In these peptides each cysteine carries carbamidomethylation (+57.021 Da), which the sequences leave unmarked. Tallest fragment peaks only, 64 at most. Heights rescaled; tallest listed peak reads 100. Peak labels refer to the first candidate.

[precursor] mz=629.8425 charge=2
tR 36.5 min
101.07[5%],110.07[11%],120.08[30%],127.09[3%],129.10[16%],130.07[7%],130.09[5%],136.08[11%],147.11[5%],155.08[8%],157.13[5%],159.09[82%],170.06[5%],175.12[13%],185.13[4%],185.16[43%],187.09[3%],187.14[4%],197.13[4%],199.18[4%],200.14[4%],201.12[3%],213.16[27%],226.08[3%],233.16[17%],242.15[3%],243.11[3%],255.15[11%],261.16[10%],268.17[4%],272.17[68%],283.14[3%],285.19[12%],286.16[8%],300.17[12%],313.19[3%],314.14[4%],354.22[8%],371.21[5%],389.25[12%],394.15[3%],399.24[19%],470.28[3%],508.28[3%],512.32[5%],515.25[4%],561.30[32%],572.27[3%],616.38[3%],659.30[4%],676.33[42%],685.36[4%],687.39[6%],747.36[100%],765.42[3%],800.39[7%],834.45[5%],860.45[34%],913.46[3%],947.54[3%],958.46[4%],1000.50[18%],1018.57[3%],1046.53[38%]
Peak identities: 157.13 int(LA-CO) | 159.09 immonium W | 175.12 y1 | 185.13 int(LA) | 185.16 a2 | 213.16 b2 | 272.17 int(WL-CO) | 286.16 int(VW) | 300.17 int(WL) | 371.21 int(WLA) | 389.25 y3 | 399.24 b3 | 470.28 int(VWLA) | 512.32 b4 | 515.25 y9-NH3++ | 561.30 y5 | 659.30 y6-NH3 | 676.33 y6 | 747.36 y7 | 860.45 y8 | 1046.53 y9
Proposed sequence: IVWLAN[Deamidated]GDTLR
Confidence: 0.99
Share of listed intensity explained: 67%
Bond coverage: 7 of 10
Observed mass: 1257.670 Da
Stretches of unproven order: I1-V2, G7-D8, T9-L10

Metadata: The sample material stems from Homo sapiens. Conditions of this sample: run type: fraction series; strain: MHCC97H; material: cells; health: hepatocellular carcinoma; method: Q Exactive, data-dependent LC-MS/MS; fraction: fraction 12. The spectra were recorded with HCD fragmentation.